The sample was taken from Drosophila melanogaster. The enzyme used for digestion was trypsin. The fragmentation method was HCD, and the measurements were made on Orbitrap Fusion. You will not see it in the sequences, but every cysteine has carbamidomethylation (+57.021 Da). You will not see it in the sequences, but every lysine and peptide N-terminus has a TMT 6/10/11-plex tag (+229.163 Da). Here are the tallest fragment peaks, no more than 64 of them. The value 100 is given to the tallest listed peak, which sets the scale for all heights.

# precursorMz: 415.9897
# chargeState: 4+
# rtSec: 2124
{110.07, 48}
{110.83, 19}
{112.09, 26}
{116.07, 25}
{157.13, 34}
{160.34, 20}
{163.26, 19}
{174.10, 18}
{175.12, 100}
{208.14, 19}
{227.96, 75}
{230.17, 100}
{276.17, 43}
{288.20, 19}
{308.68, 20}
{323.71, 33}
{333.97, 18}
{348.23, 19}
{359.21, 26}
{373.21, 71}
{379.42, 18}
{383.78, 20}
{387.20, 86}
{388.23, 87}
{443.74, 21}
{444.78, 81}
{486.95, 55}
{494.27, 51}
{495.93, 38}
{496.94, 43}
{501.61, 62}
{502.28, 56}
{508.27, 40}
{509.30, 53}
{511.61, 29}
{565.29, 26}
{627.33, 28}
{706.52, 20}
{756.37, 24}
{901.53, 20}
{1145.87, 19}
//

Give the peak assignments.
y1 +R 175.12 | y3^2 +NK 323.71 | y4^2 +E 388.23 | y5^2 +I 444.78 | y6^2 +E 509.30 | b1 +Q[Deamidated] 359.21 | b4^2 +REE 387.20 | b5^2 +I 443.74 | b6^2 +E 508.27 | b7^2 +N 565.29 | b3-17 627.33 | b4-17 756.37 | imm. R-17 112.09 | cleaved tag 230.17

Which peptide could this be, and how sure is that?
Q[Deamidated]REEIENKR, probability 99%

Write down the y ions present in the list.
y1, y3, y4, y5 and y6.

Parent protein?
Myosin heavy chain 95F (jar, Q01989), residues 946 to 954.